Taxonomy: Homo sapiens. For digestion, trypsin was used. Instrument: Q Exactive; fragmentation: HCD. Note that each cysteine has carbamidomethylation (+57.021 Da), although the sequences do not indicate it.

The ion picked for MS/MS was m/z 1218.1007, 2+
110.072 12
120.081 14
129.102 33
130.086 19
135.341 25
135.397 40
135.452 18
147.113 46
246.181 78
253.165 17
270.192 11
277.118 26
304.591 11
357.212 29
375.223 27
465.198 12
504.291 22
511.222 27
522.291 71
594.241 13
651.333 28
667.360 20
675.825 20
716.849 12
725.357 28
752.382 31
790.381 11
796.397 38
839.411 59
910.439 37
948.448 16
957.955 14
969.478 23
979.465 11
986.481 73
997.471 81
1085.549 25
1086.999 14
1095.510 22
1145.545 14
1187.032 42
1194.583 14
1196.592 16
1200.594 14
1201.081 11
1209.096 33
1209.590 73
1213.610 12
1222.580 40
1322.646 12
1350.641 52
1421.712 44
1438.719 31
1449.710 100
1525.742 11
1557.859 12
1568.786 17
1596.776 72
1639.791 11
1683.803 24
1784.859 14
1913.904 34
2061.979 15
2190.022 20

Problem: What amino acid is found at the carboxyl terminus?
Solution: Lysine, written K.

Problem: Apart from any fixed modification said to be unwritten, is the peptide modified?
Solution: No, none.

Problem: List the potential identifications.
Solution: IRAYYENSPQQVFSTEFEVK
ID confidence: confident
Not ruled out: none

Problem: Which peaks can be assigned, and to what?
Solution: immonium F (120.081) | y(1)-H2O (129.102) | y(1)-NH3 (130.086) | y(1) (147.113) | y(2) (246.181) | b(2)-NH3 (253.165) | b(2) (270.192) | int. EF (277.118) | y(3)-H2O (357.212) | y(3) (375.223) | int. FSTE (465.198) | b(4) (504.291) | y(4) (522.291) | y(5) (651.333) | b(5) (667.360) | b(11)++ (675.825) | b(12)-NH3++ (716.849) | b(12)++ (725.357) | y(6) (752.382) | b(13)-NH3++ (790.381) | b(6) (796.397) | y(7) (839.411) | b(7) (910.439) | b(16)-H2O++ (948.448) | a(8) (969.478) | b(8)-H2O (979.465) | y(8) (986.481) | b(8) (997.471) | y(9) (1085.549) | b(18)-NH3++ (1086.999) | b(18)++ (1095.510) | a(10) (1194.583) | y(10)-NH3 (1196.592) | p-H2O++ (1209.096) | p-NH3++ (1209.590) | y(10) (1213.610) | b(10) (1222.580) | a(11) (1322.646) | b(11) (1350.641) | a(12) (1421.712) | y(12) (1438.719) | b(12) (1449.710) | y(13) (1525.742) | a(13) (1568.786) | b(13) (1596.776) | y(14) (1639.791) | b(14) (1683.803) | b(15) (1784.859) | b(16) (1913.904) | b(18) (2190.022)